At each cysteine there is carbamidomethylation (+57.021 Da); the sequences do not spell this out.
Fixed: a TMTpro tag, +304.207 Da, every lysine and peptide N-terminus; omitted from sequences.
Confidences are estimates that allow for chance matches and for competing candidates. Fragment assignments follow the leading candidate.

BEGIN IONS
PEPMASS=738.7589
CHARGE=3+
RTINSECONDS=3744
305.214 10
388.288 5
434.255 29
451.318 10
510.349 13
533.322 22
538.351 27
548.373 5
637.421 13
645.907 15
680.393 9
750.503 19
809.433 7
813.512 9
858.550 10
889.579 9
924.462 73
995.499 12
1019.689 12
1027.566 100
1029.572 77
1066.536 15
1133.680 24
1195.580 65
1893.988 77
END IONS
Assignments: 451.318 (y1), 538.351 (y2), 637.421 (y3), 750.503 (y4), 1019.689 (y6), 510.349 (y6 2+), 645.907 (y9 2+), 434.255 (b1), 533.322 (b2), 680.393 (b3), 809.433 (b4), 924.462 (b5), 995.499 (b6), 1066.536 (b7), 1195.580 (b8), 889.579 (y5-NH3), 305.214 (intact tag)
Candidate: EVFEDAAEIRLVSK
Conf.: 0.99
Molecular formula: C87[13C]14H166N20[15N]4O30 | Share of listed intensity explained: 54% | Cleavages seen: 12 of 13 | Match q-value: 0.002 | Protein match: Nucleolin (NCL, P19338) | Location: 411-424 | Residues the ladder does not order: I9-R10

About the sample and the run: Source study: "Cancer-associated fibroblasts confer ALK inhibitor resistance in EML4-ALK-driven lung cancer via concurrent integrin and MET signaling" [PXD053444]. Source organism: Homo sapiens. Urea lysis, reduction/alkylation, Lys-C digestion, TMTpro 16-plex labelling, pooling, high-pH reversed-phase fractionation into 24 concatenated fractions; nanoLC C18 120-min gradient, Q Exactive HF-X, top-20 DDA. Conditions of this sample: run type: fraction series; extract: whole proteome (no phospho-enrichment); tmt channels: vehicle (DMSO) or ALK inhibitor (AL1), monoculture or coculture with fibroblasts, 4 replicates each; fraction: 13.